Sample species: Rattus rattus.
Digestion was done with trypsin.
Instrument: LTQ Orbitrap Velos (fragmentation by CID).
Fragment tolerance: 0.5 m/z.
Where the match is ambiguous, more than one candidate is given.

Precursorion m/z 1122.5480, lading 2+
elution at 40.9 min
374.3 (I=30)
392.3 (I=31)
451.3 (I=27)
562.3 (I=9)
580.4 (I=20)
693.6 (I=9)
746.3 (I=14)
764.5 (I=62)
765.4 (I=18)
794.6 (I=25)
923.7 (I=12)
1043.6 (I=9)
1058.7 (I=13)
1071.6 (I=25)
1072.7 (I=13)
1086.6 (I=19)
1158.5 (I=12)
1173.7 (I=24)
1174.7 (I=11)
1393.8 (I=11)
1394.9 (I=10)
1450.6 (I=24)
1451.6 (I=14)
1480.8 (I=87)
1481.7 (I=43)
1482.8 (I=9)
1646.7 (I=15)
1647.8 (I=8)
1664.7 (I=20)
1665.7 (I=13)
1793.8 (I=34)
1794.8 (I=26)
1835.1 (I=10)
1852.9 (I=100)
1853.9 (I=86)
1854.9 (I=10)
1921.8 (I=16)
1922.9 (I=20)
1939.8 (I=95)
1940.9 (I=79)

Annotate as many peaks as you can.
y1 +K(itraq8) at 451.3; y2 +E at 580.4; y3 +I at 693.6; y4 +T at 794.6; y5 +E at 923.7; y6 +Y at 1086.6; y7 +S at 1173.7; y9 +GY at 1393.8; y10 +S at 1480.8; y13 +PC(cam)D at 1852.9; b1 +(itraq8)-S at 392.3; b4 +PC(cam)D at 764.5; b7 +SGY at 1071.6; b8 +S at 1158.5; b10 +YE at 1450.6; b12 +TI at 1664.7; b13 +E at 1793.8; y2-H2O at 562.3; b4-H2O at 746.3; b12-H2O at 1646.7; b4 iso1 at 765.4; b7 iso1 at 1072.7; y7 iso1 at 1174.7; y9 iso1 at 1394.9; b10 iso1 at 1451.6; y10 iso1 at 1481.7; b12-H2O iso1 at 1647.8; b12 iso1 at 1665.7; b13 iso1 at 1794.8; y13 iso1 at 1853.9

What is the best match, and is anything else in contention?
(itraq8)-SPC(cam)DSGYSYETIEK(itraq8) [confident, 99%]

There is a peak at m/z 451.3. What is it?
Assignment for m/z 451.3: y1, i.e. the last residue (K), charge 1+.

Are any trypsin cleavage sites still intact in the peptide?
It has none.

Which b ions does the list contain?
b1, b4, b7, b8, b10, b12 and b13.